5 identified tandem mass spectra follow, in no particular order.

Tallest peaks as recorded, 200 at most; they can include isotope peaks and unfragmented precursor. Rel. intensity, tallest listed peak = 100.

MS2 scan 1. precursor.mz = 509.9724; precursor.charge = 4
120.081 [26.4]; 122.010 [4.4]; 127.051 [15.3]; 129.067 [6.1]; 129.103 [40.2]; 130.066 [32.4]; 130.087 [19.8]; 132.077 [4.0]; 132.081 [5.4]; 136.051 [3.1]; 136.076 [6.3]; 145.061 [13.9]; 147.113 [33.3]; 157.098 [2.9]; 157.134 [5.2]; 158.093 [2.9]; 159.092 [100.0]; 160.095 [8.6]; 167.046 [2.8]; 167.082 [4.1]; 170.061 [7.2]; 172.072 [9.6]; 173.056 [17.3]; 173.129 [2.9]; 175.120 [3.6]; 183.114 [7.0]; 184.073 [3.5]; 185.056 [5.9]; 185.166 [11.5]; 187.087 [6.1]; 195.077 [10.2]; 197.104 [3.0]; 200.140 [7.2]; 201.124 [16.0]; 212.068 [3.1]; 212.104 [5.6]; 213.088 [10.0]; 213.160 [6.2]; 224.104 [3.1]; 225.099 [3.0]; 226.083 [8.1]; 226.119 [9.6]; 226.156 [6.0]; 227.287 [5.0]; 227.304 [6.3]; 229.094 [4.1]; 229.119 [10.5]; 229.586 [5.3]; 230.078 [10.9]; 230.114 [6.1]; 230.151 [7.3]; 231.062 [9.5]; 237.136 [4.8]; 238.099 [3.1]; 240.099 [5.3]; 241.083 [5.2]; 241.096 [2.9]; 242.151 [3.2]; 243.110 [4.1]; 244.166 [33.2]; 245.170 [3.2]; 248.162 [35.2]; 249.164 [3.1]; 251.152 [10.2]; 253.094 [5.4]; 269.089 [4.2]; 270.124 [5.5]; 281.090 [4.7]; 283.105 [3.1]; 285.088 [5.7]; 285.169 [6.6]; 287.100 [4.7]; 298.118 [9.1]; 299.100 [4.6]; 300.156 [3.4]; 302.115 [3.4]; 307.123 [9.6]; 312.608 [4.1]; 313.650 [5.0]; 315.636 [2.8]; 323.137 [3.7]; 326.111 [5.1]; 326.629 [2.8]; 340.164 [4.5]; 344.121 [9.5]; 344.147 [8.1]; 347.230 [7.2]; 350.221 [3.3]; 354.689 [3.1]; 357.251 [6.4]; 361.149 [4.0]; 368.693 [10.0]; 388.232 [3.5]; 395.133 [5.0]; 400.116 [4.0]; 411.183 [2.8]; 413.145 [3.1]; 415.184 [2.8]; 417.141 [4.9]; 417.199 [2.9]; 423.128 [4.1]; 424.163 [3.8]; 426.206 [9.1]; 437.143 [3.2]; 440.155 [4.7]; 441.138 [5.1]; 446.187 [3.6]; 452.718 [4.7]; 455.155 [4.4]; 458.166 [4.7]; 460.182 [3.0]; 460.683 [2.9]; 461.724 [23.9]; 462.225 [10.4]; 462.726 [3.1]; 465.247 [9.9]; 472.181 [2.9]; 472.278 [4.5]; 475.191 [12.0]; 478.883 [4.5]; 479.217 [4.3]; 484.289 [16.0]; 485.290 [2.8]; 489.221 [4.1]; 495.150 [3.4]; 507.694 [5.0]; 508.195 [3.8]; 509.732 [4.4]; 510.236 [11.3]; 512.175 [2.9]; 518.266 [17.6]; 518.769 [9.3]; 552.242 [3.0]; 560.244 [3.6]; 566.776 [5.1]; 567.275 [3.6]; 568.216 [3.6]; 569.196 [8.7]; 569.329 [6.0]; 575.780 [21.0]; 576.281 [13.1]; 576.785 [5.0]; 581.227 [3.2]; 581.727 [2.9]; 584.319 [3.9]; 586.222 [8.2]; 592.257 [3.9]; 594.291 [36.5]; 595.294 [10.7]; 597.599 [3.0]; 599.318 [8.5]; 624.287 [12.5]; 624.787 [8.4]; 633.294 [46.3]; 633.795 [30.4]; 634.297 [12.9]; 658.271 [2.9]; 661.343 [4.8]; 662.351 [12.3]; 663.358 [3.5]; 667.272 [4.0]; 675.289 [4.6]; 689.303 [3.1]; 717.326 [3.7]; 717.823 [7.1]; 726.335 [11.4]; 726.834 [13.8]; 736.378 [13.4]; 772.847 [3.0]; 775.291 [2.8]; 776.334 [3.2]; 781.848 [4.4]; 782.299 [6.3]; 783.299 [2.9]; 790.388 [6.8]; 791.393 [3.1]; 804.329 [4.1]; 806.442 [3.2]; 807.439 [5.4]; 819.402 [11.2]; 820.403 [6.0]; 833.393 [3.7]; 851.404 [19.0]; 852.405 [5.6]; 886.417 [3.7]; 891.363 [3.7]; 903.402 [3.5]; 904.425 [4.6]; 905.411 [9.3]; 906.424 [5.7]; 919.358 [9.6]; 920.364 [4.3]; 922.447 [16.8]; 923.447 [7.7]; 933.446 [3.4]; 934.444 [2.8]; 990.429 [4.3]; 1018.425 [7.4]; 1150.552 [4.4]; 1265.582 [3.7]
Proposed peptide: GGN(deam)GGNQWDDLADHDHVTK
Conf.: 95%
Also possible: none
Modifications: deamidation on N3
Matched peaks:
y1-H2O 129.10
y1-NH3 130.09
int GN(deam)-CO 145.06
y1 147.11
W immonium 159.09
W immonium M+1 160.10
int GN 172.07
int GN(deam) 173.06
int VT-CO 173.13
int VT-H2O 183.11
int VT 201.12
b3-H2O 212.07
int DH-CO 225.10
int GGN 229.09
int DL 229.12
b3 230.08
y2-H2O 230.15
int DD 231.06
int HV 237.14
int NQ 243.11
y2 248.16
y2 M+1 249.16
int DH 253.09
b4-H2O 269.09
b4 287.10
int DLA 300.16
int WD 302.12
b5-H2O 326.11
b5 344.12
int DDL 344.15
y3 347.23
y6++ 368.69
int DDLA 415.18
int WDD 417.14
y7-H2O++ 417.20
y7++ 426.21
b6-H2O 440.16
b6-NH3 441.14
y8-H2O++ 452.72
b6 458.17
y8++ 461.72
y8++ M+1 462.23
y8++ M+2 462.73
y4 484.29
y4 M+1 485.29
int HDHV 489.22
y9++ 518.27
y9++ M+1 518.77
y10-H2O++ 566.78
y10-H2O++ M+1 567.28
b7-H2O 568.22
b7-NH3 569.20
y10++ 575.78
y10++ M+1 576.28
y10++ M+2 576.79
b7 586.22
y5 599.32
y11-H2O++ 624.29
y11-H2O++ M+1 624.79
y11++ 633.29
y11++ M+1 633.80
y11++ M+2 634.30
y12-H2O++ 717.33
y12-NH3++ 717.82
y12++ 726.34
y12++ M+1 726.83
y6 736.38
y13-NH3++ 781.85
y7-H2O 833.39
y7 851.40
y7 M+1 852.41
y8-H2O 904.43
y8-NH3 905.41
y8 922.45
y8 M+1 923.45
y18++ 990.43
y10 1150.55
y11 1265.58

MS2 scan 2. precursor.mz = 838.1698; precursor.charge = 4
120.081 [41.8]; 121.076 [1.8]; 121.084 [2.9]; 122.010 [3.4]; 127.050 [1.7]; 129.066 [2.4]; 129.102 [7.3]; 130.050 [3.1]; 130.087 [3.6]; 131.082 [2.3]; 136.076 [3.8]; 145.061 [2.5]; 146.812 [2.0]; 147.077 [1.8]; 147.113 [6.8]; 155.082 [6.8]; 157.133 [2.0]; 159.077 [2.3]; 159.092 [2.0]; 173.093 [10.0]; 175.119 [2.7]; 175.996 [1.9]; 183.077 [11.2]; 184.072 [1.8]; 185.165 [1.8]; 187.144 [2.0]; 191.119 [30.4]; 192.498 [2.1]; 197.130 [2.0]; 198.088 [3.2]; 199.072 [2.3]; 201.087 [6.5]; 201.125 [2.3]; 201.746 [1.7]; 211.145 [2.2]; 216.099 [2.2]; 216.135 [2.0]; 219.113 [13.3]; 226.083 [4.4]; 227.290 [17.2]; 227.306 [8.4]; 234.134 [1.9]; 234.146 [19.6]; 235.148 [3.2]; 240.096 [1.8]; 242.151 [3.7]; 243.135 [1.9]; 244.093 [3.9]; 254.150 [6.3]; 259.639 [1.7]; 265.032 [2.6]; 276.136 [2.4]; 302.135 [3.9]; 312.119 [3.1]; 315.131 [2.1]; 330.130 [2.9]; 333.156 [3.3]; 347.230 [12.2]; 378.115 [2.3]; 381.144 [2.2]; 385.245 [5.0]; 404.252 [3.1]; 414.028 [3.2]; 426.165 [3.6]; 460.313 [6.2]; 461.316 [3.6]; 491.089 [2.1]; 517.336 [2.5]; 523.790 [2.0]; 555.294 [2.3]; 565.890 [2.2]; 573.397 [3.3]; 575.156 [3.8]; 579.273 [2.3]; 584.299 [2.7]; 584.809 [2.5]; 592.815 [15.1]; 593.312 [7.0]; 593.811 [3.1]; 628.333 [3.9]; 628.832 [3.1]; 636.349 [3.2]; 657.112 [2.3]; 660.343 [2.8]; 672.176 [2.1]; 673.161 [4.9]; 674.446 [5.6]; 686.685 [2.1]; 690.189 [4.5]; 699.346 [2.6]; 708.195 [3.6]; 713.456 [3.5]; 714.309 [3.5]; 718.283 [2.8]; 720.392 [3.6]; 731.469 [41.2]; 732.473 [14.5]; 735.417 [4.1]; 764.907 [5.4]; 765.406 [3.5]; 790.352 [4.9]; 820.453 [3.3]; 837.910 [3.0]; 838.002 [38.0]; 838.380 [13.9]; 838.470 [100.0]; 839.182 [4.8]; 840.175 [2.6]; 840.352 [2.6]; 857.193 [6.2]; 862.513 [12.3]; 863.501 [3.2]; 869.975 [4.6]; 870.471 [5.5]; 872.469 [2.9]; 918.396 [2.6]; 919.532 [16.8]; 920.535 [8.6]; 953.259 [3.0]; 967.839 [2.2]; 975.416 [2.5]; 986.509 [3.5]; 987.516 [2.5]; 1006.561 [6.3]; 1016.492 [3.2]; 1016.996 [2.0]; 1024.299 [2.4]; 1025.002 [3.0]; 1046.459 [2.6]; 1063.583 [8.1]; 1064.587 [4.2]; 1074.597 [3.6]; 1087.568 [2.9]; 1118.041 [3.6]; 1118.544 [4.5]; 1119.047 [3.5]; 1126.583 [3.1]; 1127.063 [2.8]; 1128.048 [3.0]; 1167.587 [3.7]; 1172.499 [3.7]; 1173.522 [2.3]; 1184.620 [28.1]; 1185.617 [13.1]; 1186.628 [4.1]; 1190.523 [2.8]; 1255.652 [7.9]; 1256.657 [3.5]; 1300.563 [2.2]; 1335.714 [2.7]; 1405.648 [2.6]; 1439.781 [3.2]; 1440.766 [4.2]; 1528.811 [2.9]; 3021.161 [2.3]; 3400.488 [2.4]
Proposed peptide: AFSSGDFTTAINHFTEAIALAPTNHVLFSNR
Conf.: 90%
Also possible: none
Modifications: none; Termini: one end was not made by the enzyme
Matched peaks:
F immonium 120.08
F immonium M+1 121.08
y1 175.12
a2 191.12
b2 219.11
int TEA 302.14
y10-NH3++ 584.30
y10++ 592.82
y10++ M+1 593.31
y10++ M+2 593.81
y11++ 628.33
y11++ M+1 628.83
y5 636.35
y13++ 720.39
y6 735.42
y7 872.47
y9 1087.57
y20++ 1126.58
y10-NH3 1167.59
y10 1184.62
y10 M+1 1185.62
y10 M+2 1186.63
y11 1255.65
y11 M+1 1256.66
y13 1439.78

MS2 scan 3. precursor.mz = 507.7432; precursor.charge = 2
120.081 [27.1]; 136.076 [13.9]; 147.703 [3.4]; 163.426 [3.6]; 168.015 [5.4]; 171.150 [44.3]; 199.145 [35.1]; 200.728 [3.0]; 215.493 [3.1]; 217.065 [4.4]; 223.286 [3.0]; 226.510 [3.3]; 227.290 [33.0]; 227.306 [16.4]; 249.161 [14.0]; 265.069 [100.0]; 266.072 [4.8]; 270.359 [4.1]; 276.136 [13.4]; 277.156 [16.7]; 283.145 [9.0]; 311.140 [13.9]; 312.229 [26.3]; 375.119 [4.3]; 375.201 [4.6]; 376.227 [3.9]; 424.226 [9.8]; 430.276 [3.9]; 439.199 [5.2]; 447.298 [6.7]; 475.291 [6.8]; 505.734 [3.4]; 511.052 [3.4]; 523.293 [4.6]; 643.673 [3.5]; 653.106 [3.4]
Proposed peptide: VVLYFQPC(mmts)
Conf.: 98%
Also possible: none
Modifications: methylthio (MMTS) blocking on C8; Termini: one end was not made by the enzyme
Matched peaks:
F immonium 120.08
Y immonium 136.08
y1 168.02
a2 171.15
b2 199.15
int LY-CO 249.16
y2 265.07
y2 M+1 266.07
int FQ 276.14
int LY 277.16
int YF-CO 283.15
int YF 311.14
b3 312.23
y3-H2O 375.12
int VLY 376.23
int LYF 424.23
int YFQ 439.20
a4 447.30
b4 475.29
int VLYF 523.29

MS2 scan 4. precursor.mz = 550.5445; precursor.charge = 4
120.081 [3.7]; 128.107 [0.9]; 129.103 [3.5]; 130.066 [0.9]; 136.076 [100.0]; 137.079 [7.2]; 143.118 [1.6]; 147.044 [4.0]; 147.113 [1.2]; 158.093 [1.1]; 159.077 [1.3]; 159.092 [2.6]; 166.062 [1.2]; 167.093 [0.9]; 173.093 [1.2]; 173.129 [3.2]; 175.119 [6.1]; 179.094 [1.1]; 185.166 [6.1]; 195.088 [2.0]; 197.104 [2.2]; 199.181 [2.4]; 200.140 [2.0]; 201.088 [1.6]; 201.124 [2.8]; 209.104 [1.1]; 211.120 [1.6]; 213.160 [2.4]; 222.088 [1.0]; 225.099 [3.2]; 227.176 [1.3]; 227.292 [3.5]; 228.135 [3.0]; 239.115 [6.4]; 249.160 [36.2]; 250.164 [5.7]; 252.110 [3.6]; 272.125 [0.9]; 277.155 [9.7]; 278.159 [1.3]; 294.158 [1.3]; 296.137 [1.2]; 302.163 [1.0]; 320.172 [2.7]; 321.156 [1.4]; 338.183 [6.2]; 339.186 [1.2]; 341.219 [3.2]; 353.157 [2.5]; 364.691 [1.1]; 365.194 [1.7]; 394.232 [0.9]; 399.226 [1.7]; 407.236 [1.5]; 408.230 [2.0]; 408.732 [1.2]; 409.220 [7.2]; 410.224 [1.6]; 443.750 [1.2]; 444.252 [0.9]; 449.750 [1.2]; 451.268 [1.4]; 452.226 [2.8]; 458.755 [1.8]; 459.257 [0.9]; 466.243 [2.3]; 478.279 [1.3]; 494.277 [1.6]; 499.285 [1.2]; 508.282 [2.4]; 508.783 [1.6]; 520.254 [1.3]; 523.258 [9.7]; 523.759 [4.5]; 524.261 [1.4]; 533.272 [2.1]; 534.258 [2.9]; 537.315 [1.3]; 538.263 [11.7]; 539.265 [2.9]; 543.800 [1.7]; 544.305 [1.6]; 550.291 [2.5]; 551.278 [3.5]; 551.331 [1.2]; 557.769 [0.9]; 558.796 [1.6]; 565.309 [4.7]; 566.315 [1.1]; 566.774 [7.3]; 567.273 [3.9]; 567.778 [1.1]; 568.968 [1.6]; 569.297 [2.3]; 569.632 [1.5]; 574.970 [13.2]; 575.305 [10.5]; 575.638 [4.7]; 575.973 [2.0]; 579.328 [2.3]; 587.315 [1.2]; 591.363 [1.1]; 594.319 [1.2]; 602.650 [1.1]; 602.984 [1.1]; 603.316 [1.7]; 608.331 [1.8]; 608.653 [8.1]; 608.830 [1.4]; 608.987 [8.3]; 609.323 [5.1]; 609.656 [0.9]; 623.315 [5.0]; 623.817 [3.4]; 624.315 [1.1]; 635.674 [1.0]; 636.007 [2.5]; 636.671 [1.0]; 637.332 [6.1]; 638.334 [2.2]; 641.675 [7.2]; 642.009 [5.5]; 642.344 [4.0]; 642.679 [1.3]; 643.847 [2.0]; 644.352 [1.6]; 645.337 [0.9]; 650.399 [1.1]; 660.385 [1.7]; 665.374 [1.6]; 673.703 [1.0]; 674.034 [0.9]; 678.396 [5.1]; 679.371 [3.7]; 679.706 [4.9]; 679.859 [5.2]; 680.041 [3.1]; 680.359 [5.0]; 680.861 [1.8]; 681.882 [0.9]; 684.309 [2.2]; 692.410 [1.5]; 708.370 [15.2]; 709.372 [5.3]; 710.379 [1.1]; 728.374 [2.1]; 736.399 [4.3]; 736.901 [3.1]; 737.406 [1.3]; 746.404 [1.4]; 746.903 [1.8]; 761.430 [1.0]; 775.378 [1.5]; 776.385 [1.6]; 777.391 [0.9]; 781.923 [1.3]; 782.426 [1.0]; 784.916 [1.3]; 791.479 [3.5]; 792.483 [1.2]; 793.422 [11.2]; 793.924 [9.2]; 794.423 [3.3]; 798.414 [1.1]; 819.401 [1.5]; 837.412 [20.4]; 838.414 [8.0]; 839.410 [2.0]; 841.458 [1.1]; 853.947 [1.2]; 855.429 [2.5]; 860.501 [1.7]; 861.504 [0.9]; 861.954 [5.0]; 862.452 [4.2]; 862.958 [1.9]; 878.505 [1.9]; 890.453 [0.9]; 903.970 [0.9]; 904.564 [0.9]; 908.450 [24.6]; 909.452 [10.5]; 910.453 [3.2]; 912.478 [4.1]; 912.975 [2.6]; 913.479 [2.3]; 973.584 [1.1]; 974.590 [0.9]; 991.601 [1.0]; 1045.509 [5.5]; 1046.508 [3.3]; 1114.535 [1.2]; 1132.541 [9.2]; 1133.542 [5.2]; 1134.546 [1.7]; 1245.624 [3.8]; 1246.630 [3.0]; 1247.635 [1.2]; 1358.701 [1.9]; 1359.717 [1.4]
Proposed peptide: YLVTHNLLISHAEAVEAYR
Conf.: 99%
Also possible: none
Modifications: none; Termini: one end was not made by the enzyme
Matched peaks:
Y immonium 136.08
Y immonium M+1 137.08
y1-NH3 158.09
int AE-CO 173.09
int VT-CO 173.13
y1 175.12
int LV-CO 185.17
int SH-CO 197.10
int LL-CO 199.18
int NL-CO 200.14
int AE 201.09
int VT 201.12
int HA 209.10
int TH-CO 211.12
int LV 213.16
int SH 225.10
int LL 227.18
int NL 228.14
int TH 239.12
a2 249.16
a2 M+1 250.16
int HN 252.11
int AEA 272.13
b2 277.16
b2 M+1 278.16
int SHA 296.14
y2-H2O 320.17
y2-NH3 321.16
y2 338.18
y2 M+1 339.19
int NLL 341.22
int THN 353.16
b6++ 364.69
int HNL 365.19
y3 409.22
y3 M+1 410.22
int LVTH 451.27
int VTHN 452.23
int THNL 466.24
int HNLL 478.28
y4-H2O 520.25
y9++ 523.26
y9++ M+1 523.76
y9++ M+2 524.26
y4 538.26
y4 M+1 539.27
y10-H2O++ 557.77
y10++ 566.77
y10++ M+1 567.27
y10++ M+2 567.78
y15+++ 574.97
y15+++ M+1 575.31
y15+++ M+2 575.64
y15+++ M+3 575.97
y16+++ 608.65
y16+++ M+1 608.99
y16+++ M+2 609.32
y16+++ M+3 609.66
y11++ 623.32
y11++ M+1 623.82
y11++ M+2 624.32
y5 637.33
y5 M+1 638.33
y17+++ 641.68
y17+++ M+1 642.01
y17+++ M+2 642.34
y17+++ M+3 642.68
y18+++ 679.37
y18+++ M+1 679.71
y12++ 679.86
y18+++ M+2 680.04
y12++ M+1 680.36
y12++ M+2 680.86
b12++ 681.88
y6 708.37
y6 M+1 709.37
y6 M+2 710.38
b6 728.37
y13++ 736.40
y13++ M+1 736.90
y13++ M+2 737.41
b13++ 746.40
b13++ M+1 746.90
b14++ 781.92
b14++ M+1 782.43
y14-NH3++ 784.92
y14++ 793.42
y14++ M+1 793.92
y14++ M+2 794.42
y7-H2O 819.40
y7 837.41
y7 M+1 838.41
y7 M+2 839.41
b7 841.46
y15++ 861.95
y15++ M+1 862.45
y15++ M+2 862.96
y16-NH3++ 903.97
y8 908.45
y8 M+1 909.45
y8 M+2 910.45
y16++ 912.48
y16++ M+1 912.98
y16++ M+2 913.48
y9 1045.51
y9 M+1 1046.51
y10-H2O 1114.54
y10 1132.54
y10 M+1 1133.54
y10 M+2 1134.55
y11 1245.62
y11 M+1 1246.63
y11 M+2 1247.64
y12 1358.70

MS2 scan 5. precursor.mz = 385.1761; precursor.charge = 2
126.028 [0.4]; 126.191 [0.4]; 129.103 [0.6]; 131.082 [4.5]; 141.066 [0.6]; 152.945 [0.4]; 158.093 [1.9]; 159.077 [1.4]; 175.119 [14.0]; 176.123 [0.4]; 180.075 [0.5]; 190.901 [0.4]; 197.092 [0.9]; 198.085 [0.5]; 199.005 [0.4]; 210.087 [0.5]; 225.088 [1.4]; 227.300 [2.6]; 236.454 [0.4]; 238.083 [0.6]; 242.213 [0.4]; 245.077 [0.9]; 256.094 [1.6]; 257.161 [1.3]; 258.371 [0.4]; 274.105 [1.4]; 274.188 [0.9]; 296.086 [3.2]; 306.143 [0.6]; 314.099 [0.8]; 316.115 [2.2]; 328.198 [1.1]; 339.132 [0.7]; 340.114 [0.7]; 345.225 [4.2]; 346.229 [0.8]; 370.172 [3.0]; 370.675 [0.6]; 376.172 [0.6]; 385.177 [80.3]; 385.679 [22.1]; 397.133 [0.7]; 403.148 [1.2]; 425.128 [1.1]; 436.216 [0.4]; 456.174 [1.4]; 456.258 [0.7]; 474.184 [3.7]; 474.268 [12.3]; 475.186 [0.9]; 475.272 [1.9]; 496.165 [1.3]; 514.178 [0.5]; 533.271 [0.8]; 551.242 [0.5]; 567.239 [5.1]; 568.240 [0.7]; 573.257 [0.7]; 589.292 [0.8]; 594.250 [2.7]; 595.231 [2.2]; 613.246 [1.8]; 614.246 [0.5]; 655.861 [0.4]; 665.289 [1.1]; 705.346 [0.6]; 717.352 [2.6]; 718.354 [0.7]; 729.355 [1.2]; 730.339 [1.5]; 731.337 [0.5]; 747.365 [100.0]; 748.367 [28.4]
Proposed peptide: SADEAVR and a sodium ion in place of a proton (+21.982 Da), position not fixed by the fragments
Conf.: 90%
Also possible: none
Matched peaks:
a2 131.08
b2-H2O 141.07
y1-NH3 158.09
b2 159.08
y1 175.12
y1 M+1 176.12
y2-NH3 257.16
y2 274.19
b3 296.09
y5++ 306.14
y3-NH3 328.20
y3 345.23
y3 M+1 346.23
parent-H2O++ 376.17
parent++ 385.18
parent++ M+1 385.68
a4 397.13
b4 425.13
y4-H2O 456.26
y4 474.27
y4 M+1 475.27
b5 496.17
a6 567.24
a6 M+1 568.24
y5-NH3 594.25
b6 595.23
y6-NH3 665.29

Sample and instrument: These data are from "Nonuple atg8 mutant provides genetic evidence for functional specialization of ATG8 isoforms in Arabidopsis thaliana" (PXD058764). Material from Arabidopsis thaliana was analysed. Experimental condition: strain: Col-0; material: seedlings, 7-day-old; extract: streptavidin pull-down of biotinylated proteins, on-bead trypsin digest. The enzyme used for digestion was trypsin. Instrument: Orbitrap Exploris 480; fragmentation: HCD.